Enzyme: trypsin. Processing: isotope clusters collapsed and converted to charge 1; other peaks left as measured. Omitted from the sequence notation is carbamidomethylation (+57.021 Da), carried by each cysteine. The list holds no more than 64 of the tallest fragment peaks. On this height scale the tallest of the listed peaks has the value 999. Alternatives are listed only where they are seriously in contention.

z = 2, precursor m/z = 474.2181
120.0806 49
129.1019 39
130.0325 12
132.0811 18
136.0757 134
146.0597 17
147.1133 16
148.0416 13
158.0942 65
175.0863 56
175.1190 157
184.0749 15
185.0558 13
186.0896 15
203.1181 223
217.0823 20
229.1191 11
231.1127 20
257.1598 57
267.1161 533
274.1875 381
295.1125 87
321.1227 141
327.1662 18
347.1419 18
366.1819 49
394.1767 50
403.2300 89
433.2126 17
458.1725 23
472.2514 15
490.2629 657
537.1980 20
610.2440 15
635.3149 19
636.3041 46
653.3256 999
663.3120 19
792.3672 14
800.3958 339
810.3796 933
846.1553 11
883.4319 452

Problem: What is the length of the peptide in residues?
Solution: The peptide is 7 residues long.

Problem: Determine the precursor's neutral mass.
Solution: Computed: 946.422 Da. Method: (m/z − 1.00728) × 2.

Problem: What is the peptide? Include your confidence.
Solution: M[+15.9949]FYSEVR (prob. 99%)

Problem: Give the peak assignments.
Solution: 653.3256 is y5+, 490.2629 is y4+, 267.1161 is a2+, 274.1875 is y2+, 800.3958 is y6+, 175.1190 is y1+, 136.0757 is imm(Y), 403.2300 is y3+, 295.1125 is b2+, 158.0942 is y1-NH3+, 257.1598 is y2-NH3+, 394.1767 is b3-CH4SO+, 120.0806 is imm(F), 636.3041 is y5-NH3+, 458.1725 is b3+, 231.1127 is b2-CH4SO+, 217.0823 is internal SE, 635.3149 is y5-H2O+, 327.1662 is y5++, 472.2514 is y4-H2O+, 229.1191 is internal EV

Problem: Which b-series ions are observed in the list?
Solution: b2 and b3.

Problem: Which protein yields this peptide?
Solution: Proliferation-associated protein 2G4 (LOC118268095, A0A2H1WJA6, Spodoptera frugiperda), residues 259 to 265; it is shared, with other genes numbering 1.